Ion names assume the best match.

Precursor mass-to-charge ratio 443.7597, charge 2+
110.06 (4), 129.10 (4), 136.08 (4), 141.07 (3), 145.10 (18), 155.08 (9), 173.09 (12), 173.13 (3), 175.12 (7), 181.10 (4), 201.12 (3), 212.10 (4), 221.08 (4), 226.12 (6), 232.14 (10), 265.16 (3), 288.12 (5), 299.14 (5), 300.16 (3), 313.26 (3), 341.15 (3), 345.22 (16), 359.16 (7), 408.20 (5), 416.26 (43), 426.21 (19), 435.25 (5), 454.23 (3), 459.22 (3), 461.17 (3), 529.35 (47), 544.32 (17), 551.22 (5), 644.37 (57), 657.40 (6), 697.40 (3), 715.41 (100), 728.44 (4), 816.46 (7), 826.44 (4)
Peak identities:
y4 416.26
y6 544.32
y3 345.22
y2 232.14
y1 175.12
y7 657.40
prec-NH3++ 435.25
b2-H2O 212.10
b5-NH3 454.23
ID: QTLGAALGR
Estimated probability: 95%
Modified residues: none
Elemental formula: C37H67N13O12
Monoisotopic mass: 885.5032 Da
Intensity explained: 24%
Backbone bonds with an ion: 6 of 8
From protein: Epimerase family protein SDR39U1 (SDR39U1, Q9NRG7)
Residues: 230-238
Precursor neutral mass: 885.505 Da
Residues the ladder does not order: Q1-T2, G4-A5

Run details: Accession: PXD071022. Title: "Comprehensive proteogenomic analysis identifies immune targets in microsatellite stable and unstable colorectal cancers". The analysed material came from Homo sapiens. Experimental condition: material: primary tumor tissue (colon); clinical group: colorectal adenocarcinoma; extract: HLA class I peptides (W6/32 immunoprecipitation). Was there a digestion step? No, the peptides were measured without protease treatment. Which instrument? Orbitrap Ascend.